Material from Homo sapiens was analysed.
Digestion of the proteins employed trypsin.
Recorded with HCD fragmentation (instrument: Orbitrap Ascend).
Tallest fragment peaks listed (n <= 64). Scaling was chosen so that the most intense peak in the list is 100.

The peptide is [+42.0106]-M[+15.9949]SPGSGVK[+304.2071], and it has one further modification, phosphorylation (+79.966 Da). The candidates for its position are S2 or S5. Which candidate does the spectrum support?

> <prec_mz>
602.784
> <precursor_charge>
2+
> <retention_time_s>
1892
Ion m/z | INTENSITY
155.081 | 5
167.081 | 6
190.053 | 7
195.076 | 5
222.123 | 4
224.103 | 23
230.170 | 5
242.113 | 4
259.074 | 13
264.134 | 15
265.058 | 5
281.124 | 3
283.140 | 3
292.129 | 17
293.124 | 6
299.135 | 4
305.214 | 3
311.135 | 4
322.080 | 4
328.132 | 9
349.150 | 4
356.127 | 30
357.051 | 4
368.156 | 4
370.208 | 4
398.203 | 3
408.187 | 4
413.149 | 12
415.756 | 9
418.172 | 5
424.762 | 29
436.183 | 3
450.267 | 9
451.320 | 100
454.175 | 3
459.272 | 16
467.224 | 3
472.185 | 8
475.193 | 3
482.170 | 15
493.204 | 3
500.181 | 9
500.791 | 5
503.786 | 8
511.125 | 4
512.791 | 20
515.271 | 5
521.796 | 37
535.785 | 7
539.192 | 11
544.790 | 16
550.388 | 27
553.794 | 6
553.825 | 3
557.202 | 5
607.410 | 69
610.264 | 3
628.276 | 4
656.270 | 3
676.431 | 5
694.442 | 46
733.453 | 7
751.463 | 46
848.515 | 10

y6 2+ at 424.762, y4 at 694.442 and y5 at 751.463: consistent with S2, not with S5. The site of modification is S2; the peptide is [+42.0106]-M[+15.9949]S[+79.9663]PGSGVK[+304.2071].

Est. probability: 0.99
Marked peaks: 451.320: y1; 607.410: y3; 751.463: y5; 694.442: y4; 356.127: b3-H3PO4; 424.762: y6 2+; 550.388: y2; 224.103: internal PGS-H2O; 459.272: y7-H3PO4 2+; 259.074: b2-H3PO4; 413.149: b4-H3PO4; 848.515: y6; 500.181: b5-H3PO4; 415.756: y6-H2O 2+; 733.453: y5-H2O; 190.053: b1; 553.794: prec-H3PO4 2+; 676.431: y4-H2O; 557.202: b6-H3PO4; 155.081: internal PG; 265.058: internal S[+79.9663]P; 242.113: internal PGS; 357.051: b2; 511.125: b4; 299.135: internal PGSG; 322.080: internal S[+79.9663]PG; 305.214: intact tag; 656.270: b7-H3PO4; 398.203: internal PGSGV